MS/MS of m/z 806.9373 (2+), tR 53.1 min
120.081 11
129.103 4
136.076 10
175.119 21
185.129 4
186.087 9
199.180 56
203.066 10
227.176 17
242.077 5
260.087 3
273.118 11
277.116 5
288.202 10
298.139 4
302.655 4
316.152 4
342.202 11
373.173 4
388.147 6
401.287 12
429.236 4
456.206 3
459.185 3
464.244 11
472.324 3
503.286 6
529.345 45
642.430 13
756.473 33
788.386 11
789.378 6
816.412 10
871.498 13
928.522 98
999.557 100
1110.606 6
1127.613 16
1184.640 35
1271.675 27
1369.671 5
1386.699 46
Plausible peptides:
* LLDSGQAGDNIGALIR, 99%
Mods: none
Cleavages seen: 14 of 15
Precursor neutral mass: 1611.860 Da
Stretches of unproven order: none
Fragment ions: 175.119 y1, 185.129 internal-AL, 186.087 internal-GQ, 199.180 a2, 203.066 internal-DS, 227.176 b2, 242.077 internal-DSG-H2O, 260.087 internal-DSG, 273.118 internal-SGQ, 288.202 y2, 298.139 internal-LDS-H2O, 316.152 internal-LDS, 342.202 b3, 373.173 internal-LDSG, 388.147 internal-DSGQ, 401.287 y3, 429.236 b4, 472.324 y4, 529.345 y5, 642.430 y6, 756.473 y7, 871.498 y8, 928.522 y9, 999.557 y10, 1127.613 y11, 1184.640 y12, 1271.675 y13, 1369.671 y14-NH3, 1386.699 y14

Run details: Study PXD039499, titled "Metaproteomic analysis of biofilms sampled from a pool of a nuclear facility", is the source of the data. Conditions of this sample: organism: biofilm bacterial community (Sphingomonas, Caulobacter, Acidovorax); material: biofilm scraped from pool wall; setting: storage pool for radioactive materials in a nuclear facility. The protease used was trypsin. Run on Q Exactive HF.